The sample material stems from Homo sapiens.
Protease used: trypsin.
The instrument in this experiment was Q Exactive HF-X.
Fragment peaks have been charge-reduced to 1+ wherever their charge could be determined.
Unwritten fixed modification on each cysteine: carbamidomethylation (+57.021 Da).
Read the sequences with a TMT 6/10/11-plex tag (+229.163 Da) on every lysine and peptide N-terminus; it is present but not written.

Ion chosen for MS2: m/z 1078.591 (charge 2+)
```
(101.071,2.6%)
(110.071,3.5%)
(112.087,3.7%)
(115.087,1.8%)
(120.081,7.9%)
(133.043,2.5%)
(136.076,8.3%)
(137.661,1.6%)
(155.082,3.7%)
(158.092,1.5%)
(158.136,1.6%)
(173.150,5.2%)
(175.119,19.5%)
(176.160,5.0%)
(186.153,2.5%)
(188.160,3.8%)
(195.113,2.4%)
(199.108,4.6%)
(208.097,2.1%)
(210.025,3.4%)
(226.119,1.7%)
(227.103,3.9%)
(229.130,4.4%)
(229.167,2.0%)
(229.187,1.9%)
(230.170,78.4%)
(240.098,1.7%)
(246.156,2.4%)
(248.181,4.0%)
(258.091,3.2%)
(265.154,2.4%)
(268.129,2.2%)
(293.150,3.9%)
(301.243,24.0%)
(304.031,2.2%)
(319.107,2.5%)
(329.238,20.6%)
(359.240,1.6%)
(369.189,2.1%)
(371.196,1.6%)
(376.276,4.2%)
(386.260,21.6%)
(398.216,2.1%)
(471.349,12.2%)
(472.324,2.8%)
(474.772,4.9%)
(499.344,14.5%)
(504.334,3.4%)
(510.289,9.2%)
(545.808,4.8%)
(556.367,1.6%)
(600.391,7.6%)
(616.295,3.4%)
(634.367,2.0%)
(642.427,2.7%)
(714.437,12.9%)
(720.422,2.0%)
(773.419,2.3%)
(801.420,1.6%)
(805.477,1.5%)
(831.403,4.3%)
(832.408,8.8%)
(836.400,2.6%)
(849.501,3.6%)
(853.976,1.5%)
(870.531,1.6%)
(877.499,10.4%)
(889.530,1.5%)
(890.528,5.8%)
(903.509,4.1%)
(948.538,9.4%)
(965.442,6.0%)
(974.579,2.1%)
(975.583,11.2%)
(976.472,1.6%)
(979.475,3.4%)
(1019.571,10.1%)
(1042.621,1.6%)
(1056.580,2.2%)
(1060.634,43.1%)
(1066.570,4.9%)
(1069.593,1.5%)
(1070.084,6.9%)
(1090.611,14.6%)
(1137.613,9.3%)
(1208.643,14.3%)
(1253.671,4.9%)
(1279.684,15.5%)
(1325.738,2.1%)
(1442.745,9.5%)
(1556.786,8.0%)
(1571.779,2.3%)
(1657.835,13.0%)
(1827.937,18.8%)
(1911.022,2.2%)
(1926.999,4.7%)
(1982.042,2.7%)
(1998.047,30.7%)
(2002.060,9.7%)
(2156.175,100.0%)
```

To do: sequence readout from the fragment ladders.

The neutral mass of the precursor (m/z 1078.591, 2+) is 2155.167 Da.

With water plus a proton (19.018) as the starting point, the y ladder from the C-terminus reads:
y1 175.119: +156.101 = R
y2 246.156: +71.037 = A
y3 359.240: +113.084 = L/I
y4 472.324: +113.084 = L/I
y6 642.427: +170.103 = a gap that fits A + V, or G + L/I (order open)
y8 903.509: +261.082 = a gap that fits C(+57.02) + T, or M(+15.99) + N (order open)
y9 1066.570: +163.061 = Y
y10 1137.613: +71.043 = A
y11 1208.643: +71.030 = A
y12 1279.684: +71.041 = A
y13 1442.745: +163.061 = Y
y14 1556.786: +114.041 = N
y15 1657.835: +101.049 = T
y17 1827.937: +170.102 = a gap that fits A + V, or G + L/I (order open)
The last y ion falls 328.24 short of MH+, which corresponds to V with the terminal +229.16

b series, read from the N-terminus, starting from a proton (1.007):
b1 329.238: +328.231 = V with the terminal +229.16
b2 386.260: +57.022 = G
b3 499.344: +113.084 = L/I
b4 600.391: +101.047 = T
b5 714.437: +114.046 = N
b6 877.499: +163.062 = Y
b7 948.538: +71.039 = A
b8 1019.571: +71.033 = A
b9 1090.611: +71.040 = A
b10 1253.671: +163.060 = Y
b 1571.779: +318.108 = a gap, left open
b 1911.022: +339.243 = a gap, left open
Remainder from the last b ion to MH+ minus water: 227.14 = a gap that fits A + R, or L/I + N, or Q + V (order open)

The complement of y 642.427 lies 57.02 from b 1571.779: G
The complement of y 472.324 lies 113.08 from b 1571.779: L/I

From these steps alone: VGLTNYAAAY<261.082>GLLLAR. Read L as L or I.

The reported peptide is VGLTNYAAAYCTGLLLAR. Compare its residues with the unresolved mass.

The gap of 261.082 is C(cam)T, calculated 261.078.
Total: 2155.166 Da calculated, 2155.167 Da from the precursor.

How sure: 0.99
Assigned peaks: {"112.09": "imm R-NH3", "133.04": "imm C(cam)", "136.08": "imm Y", "158.09": "y1-NH3", "175.12": "y1", "229.13": "y2-NH3", "230.17": "intact tag", "246.16": "y2", "301.24": "a1", "319.11": "int. CTG", "329.24": "b1", "359.24": "y3", "386.26": "b2", "471.35": "a3", "472.32": "y4", "499.34": "b3", "600.39": "b4", "642.43": "y6", "714.44": "b5", "849.50": "a6", "877.50": "b6", "903.51": "y8", "948.54": "b7", "1019.57": "b8", "1066.57": "y9", "1069.59": "prec-H2O^2+", "1070.08": "prec-NH3^2+", "1090.61": "b9", "1137.61": "y10", "1208.64": "y11", "1253.67": "b10", "1279.68": "y12", "1442.75": "y13", "1556.79": "y14", "1571.78": "b13", "1657.84": "y15", "1827.94": "y17", "1911.02": "b16", "2156.18": "prec"}